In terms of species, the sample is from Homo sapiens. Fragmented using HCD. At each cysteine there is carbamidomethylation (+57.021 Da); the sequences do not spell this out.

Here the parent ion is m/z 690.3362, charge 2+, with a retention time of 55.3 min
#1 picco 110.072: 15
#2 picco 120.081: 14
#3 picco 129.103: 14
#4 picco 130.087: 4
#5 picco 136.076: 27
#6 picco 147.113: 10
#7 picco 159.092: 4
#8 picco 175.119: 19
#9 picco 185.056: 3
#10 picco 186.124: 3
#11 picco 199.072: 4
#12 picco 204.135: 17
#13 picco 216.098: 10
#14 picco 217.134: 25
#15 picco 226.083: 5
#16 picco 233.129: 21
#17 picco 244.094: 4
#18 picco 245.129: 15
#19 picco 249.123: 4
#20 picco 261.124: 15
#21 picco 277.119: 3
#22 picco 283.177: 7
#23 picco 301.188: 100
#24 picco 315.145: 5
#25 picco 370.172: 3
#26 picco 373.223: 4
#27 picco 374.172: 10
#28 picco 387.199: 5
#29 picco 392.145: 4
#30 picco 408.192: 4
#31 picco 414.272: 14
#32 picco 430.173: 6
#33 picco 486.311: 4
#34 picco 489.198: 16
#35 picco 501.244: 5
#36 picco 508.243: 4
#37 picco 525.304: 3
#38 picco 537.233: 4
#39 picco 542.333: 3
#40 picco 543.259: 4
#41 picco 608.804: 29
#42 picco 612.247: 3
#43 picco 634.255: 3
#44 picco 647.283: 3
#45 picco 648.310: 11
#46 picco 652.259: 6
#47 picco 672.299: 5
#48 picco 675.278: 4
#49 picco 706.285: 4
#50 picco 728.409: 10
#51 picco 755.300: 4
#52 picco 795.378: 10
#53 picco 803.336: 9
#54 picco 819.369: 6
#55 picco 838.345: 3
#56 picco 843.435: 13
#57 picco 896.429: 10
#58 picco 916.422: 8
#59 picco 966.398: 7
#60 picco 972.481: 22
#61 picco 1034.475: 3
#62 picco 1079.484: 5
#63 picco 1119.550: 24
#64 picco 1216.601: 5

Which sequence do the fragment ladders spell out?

Converting the precursor at m/z 690.3362 (2+) to neutral mass gives 1378.658 Da.

Reading from the C-terminal end, the y series starts at water plus a proton (19.018):
y1 147.113: +128.095 = K
y2 204.135: +57.022 = G
y3 301.188: +97.053 = P
y4 414.272: +113.084 = L/I
y5 542.333: +128.061 = Q
y6 728.409: +186.076 = W
y7 843.435: +115.026 = D
y8 972.481: +129.046 = E
y9 1119.550: +147.069 = F
y10 1216.601: +97.051 = P
Beyond the last y ion, up to the whole peptide (MH+): 163.06 = Y

b ladder, read from the N-terminal end, beginning with a proton (1.007):
b2 261.124: +260.117 = tentatively L/I + M(+15.99), or P + Y, order unknown
b3 408.192: +147.068 = F
b4 537.233: +129.041 = E
b5 652.259: +115.026 = D
b6 838.345: +186.086 = W
b7 966.398: +128.053 = Q
b8 1079.484: +113.086 = L/I
Remainder from the last b ion to MH+ minus water: 282.17 = a gap, not read here

The sequence assigned to this spectrum is YPFEDWQLPGK, and its computed mass is 1378.656 Da. Caveat: nothing in these steps tells L from I.

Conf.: 99%
Ion assignments: 120.081 imm F | 129.103 y1-H2O | 130.087 y1-NH3 | 136.076 imm Y | 147.113 y1 | 159.092 imm W | 186.124 y2-H2O | 204.135 y2 | 217.134 int PF-CO | 233.129 a2 | 245.129 int PF | 249.123 int FE-CO | 261.124 b2 | 277.119 int FE | 283.177 y3-H2O | 301.188 y3 | 315.145 int WQ | 374.172 int PFE | 392.145 int FED | 408.192 b3 | 414.272 y4 | 430.173 int DWQ | 489.198 int PFED | 525.304 y5-NH3 | 537.233 b4 | 542.333 y5 | 543.259 int DWQL | 608.804 y10++ | 634.255 b5-H2O | 652.259 b5 | 675.278 int PFEDW | 728.409 y6 | 803.336 int PFEDWQ | 838.345 b6 | 843.435 y7 | 966.398 b7 | 972.481 y8 | 1079.484 b8 | 1119.550 y9 | 1216.601 y10